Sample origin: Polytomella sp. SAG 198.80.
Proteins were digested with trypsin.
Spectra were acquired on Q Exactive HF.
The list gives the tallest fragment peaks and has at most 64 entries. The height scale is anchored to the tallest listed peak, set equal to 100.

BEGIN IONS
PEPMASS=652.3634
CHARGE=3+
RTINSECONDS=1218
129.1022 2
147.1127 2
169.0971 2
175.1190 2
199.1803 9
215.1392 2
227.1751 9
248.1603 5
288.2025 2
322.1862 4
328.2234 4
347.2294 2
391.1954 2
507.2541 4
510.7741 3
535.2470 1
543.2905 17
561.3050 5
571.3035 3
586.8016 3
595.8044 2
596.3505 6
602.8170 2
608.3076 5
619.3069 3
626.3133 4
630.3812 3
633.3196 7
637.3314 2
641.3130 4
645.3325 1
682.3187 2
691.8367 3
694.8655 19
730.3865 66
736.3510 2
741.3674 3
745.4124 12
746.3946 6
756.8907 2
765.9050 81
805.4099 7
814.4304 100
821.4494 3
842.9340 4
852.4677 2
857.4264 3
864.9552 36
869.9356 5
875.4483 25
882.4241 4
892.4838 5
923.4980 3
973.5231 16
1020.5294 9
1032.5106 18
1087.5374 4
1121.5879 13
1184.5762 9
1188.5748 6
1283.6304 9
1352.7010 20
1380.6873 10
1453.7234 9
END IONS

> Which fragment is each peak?
y(1)-H2O	129.1022
y(1)	147.1127
PA internal	169.0971
a(2)	199.1803
LT internal	215.1392
b(2)	227.1751
y(2)	248.1603
b(3)	328.2234
y(3)	347.2294
y(4)	507.2541
y(16)+++	543.2905
PAASLR internal	596.3505
y(5)	608.3076
y(13)++	694.8655
y(14)++	730.3865
y(15)++	765.9050
y(16)++	814.4304
y(17)++	864.9552
y(10)	1032.5106

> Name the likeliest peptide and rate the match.
LLTPAASLRPGAAQTC[+57.0215]VTK
Posterior probability: 0.99
Other candidates: none close